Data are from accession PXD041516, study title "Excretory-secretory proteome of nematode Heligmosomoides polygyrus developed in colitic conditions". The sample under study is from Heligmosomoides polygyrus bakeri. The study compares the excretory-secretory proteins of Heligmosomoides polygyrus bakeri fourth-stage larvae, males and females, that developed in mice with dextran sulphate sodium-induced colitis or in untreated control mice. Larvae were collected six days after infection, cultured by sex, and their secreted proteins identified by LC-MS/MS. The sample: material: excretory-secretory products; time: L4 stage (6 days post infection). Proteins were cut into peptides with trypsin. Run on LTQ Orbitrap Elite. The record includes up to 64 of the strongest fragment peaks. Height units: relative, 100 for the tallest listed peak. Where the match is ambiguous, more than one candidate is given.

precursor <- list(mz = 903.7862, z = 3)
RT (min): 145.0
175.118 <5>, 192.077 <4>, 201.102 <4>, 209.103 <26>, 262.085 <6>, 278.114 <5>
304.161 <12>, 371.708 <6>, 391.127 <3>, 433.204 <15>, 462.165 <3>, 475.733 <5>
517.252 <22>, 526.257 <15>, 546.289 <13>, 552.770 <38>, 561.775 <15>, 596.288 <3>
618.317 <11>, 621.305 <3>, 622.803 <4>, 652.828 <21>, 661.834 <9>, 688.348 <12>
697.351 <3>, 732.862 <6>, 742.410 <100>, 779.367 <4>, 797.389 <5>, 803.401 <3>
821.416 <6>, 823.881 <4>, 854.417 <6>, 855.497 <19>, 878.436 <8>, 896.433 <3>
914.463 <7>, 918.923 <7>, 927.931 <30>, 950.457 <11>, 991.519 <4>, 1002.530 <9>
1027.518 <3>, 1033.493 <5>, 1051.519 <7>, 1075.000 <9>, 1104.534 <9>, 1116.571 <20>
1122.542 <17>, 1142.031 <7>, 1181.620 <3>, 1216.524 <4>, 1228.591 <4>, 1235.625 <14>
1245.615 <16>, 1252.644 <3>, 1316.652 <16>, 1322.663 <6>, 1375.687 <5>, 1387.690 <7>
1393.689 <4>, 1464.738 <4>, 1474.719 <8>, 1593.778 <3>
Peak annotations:
m/z 175.118: y1
m/z 209.103: b2
m/z 262.085: internal NM[Oxidation]
m/z 304.161: y2
m/z 371.708: y6²⁺
m/z 391.127: internal ENM[Oxidation]
m/z 433.204: y3
m/z 462.165: internal AENM[Oxidation]
m/z 475.733: b9²⁺
m/z 517.252: b10-H2O²⁺
m/z 526.257: b10²⁺
m/z 546.289: y4
m/z 552.770: b11-H2O²⁺
m/z 561.775: b11²⁺
m/z 618.317: b12²⁺
m/z 621.305: b6
m/z 652.828: b13-H2O²⁺
m/z 661.834: b13²⁺
m/z 688.348: b14-H2O²⁺
m/z 697.351: b14²⁺
m/z 742.410: y6
m/z 797.389: b16²⁺
m/z 803.401: b8-H2O
m/z 821.416: b8
m/z 854.417: b17²⁺
m/z 855.497: y7
m/z 918.923: b18-H2O²⁺
m/z 927.931: b18²⁺
m/z 950.457: b9
m/z 1002.530: y8
m/z 1033.493: b10-H2O
m/z 1104.534: b11-H2O
m/z 1116.571: y9
m/z 1122.542: b11
m/z 1181.620: y10-CH4SO
m/z 1228.591: y10-NH3
m/z 1235.625: b12
m/z 1245.615: y10
m/z 1316.652: y11
m/z 1322.663: b13
m/z 1375.687: b14-H2O
m/z 1387.690: y12
m/z 1393.689: b14
m/z 1464.738: b15
m/z 1474.719: y13
m/z 1593.778: b16
Best hit: AHPSVESLETALSAAENM[Oxidation]IPVLEER
Match confidence: very strong, 99%
Bonds covered: 18 of 24
Taxon: Heligmosomoides polygyrus
Precursor neutral mass: 2708.337 Da